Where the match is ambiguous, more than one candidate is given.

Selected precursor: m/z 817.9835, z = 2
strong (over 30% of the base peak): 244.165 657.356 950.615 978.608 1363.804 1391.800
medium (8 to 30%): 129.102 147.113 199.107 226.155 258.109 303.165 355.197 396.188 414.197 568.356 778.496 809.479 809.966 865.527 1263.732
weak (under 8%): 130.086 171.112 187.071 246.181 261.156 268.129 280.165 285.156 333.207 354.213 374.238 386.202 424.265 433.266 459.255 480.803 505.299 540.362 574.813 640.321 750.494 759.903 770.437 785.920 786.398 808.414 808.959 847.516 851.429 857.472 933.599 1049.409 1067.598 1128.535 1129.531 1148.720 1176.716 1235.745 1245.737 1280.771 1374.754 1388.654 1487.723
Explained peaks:
mz,ion
129.102,y1-H2O
130.086,y1-NH3
147.113,y1
171.112,internal-LG
199.107,internal-PT
226.155,y2-H2O
244.165,y2
354.213,y3-H2O
355.197,y3-NH3
414.197,internal-PTSQ
424.265,b8-H2O^2+
433.266,b8^2+
459.255,y4
480.803,b9-H2O^2+
540.362,a5
568.356,b5
657.356,y6
750.494,a7
770.437,y7
778.496,b7
847.516,b8-H2O
857.472,y8
865.527,b8
950.615,a9
978.608,b9
1148.720,a11
1176.716,b11
1235.745,a12
1245.737,b12-H2O
1263.732,b12
1363.804,a13
1391.800,b13
Top hit: RILGQPLSIPTSQPK
Match confidence: high
Modified residues: none
Formula: C73H127N21O21
Explained intensity: 76%
Backbone bonds with an ion: 8 of 14
Order not fixed by the main ion series: R1-Q5, P6-L7, P10-T11

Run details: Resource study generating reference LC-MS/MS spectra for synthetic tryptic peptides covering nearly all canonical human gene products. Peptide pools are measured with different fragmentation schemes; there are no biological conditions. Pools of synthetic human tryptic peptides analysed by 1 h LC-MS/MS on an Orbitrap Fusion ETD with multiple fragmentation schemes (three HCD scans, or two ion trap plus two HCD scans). The sample: run type: standard. Precursor fragmentation: HCD. The peptides are synthetic standards.